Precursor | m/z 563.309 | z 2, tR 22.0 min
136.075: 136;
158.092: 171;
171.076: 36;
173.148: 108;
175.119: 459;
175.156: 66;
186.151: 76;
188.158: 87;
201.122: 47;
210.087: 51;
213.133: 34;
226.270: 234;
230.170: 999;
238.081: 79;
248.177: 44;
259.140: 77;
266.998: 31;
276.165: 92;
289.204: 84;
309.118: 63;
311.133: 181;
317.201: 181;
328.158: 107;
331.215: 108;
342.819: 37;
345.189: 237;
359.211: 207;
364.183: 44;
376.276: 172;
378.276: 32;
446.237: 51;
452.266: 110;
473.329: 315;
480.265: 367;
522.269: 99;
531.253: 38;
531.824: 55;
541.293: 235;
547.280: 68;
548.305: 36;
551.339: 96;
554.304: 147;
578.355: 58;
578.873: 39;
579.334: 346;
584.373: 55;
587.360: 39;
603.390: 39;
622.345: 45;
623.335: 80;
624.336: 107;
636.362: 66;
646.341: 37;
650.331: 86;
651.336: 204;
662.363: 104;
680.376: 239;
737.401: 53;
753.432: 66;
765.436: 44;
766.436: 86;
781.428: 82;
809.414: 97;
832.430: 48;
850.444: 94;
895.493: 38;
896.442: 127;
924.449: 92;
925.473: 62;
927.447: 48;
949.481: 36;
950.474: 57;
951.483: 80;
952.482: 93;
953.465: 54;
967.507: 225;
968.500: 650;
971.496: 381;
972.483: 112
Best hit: (tmt)-SYVTTS(-h2o)TR, 0.90
Modifications: a TMT 6/10/11-plex tag on the N-terminus and dehydration on S6
Chemical formula: C46[13C]4H81N12[15N]O16
Share of listed intensity explained: 47%
Backbone bonds with an ion: 7 of 7
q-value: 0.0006
Protein's organism: Homo sapiens
Identified fragments: 230.170 is whole tag, 175.119 is y_1, 480.265 is b_2, 579.334 is b_3, 680.376 is b_4, 345.189 is y_3, 317.201 is b_1, 158.092 is y_1-NH3, 554.304 is p-H2O(2+), 136.075 is Imm-Y, 452.266 is a_2, 328.158 is y_3-NH3, 662.363 is b_4-H2O, 809.414 is y_7, 551.339 is a_3, 850.444 is b_6, 952.482 is b_7 iso1, 276.165 is y_2, 289.204 is a_1, 781.428 is b_5, 951.483 is b_7, 259.140 is y_2-NH3, 547.280 is y_5, 753.432 is a_5, 446.237 is y_4, 832.430 is b_6-H2O, 364.183 is YVT internal, 646.341 is y_6

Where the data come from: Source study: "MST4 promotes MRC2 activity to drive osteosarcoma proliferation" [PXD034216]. Sample origin: Homo sapiens. Sample details: strain: SaOS-2; material: osteosarcoma cells; tmt mix: MST4 overexpression and empty vector control, three replicates each. The digesting enzyme was trypsin. The measurements used Orbitrap Fusion as the mass spectrometer and HCD for fragmentation.